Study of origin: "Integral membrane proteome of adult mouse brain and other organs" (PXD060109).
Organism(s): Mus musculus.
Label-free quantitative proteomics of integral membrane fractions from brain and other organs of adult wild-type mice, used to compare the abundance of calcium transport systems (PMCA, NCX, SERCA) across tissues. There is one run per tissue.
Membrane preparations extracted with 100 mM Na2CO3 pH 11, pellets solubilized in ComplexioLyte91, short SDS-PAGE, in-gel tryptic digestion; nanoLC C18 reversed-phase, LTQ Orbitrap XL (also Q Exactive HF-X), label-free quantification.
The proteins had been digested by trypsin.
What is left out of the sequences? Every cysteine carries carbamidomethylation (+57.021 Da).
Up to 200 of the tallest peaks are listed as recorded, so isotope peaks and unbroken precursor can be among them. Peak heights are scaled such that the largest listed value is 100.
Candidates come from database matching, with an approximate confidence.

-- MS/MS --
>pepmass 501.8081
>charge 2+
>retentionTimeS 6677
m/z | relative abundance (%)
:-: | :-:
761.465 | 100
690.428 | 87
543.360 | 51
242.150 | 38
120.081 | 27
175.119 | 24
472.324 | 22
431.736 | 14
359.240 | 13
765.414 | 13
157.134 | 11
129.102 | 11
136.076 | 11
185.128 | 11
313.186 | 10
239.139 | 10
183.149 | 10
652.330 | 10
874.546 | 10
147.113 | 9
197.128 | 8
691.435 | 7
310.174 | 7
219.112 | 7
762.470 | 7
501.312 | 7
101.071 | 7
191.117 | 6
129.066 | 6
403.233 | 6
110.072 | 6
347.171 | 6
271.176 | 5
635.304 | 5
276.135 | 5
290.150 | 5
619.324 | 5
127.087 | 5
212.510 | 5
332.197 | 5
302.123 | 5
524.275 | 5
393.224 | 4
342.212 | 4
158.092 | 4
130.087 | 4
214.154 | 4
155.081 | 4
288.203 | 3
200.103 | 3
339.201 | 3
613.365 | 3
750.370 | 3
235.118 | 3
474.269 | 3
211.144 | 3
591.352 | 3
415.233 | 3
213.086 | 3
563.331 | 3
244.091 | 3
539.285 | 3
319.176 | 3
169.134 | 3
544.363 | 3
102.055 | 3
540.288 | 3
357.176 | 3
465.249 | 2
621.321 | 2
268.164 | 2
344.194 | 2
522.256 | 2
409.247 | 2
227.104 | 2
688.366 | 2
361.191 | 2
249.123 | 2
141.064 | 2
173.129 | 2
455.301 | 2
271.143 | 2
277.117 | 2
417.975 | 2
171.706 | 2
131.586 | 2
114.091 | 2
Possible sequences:
1. GAIAFALAIR, probability 0.99
Modified residues: none
Formula: C47H79N13O11
Calculated mass: 1001.6022 Da
Precursor mass error: -0.6 ppm
Share of listed intensity explained: 65%
Cleavages seen: 8 of 9
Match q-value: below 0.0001
Observed mass: 1001.602 Da
Order not shown by the fragments: G1-A2
Matched peaks: a2 101.071 | immonium F 120.081 | b2 129.066 | internal AI-CO 157.134 | y1-NH3 158.092 | y1 175.119 | internal AI 185.128 | internal AF-CO 191.117 | a3 214.154 | internal AF 219.112 | b3 242.150 | y2-NH3 271.176 | y2 288.203 | internal AFA 290.150 | b4 313.186 | internal IAF 332.197 | y3-NH3 342.212 | y3 359.240 | internal AIAF 403.233 | y4-NH3 455.301 | y4 472.324 | y5 543.360 | y5 M+1 544.363 | y6 690.428 | y6 M+1 691.435 | y7 761.465 | y7 M+1 762.470 | y8 874.546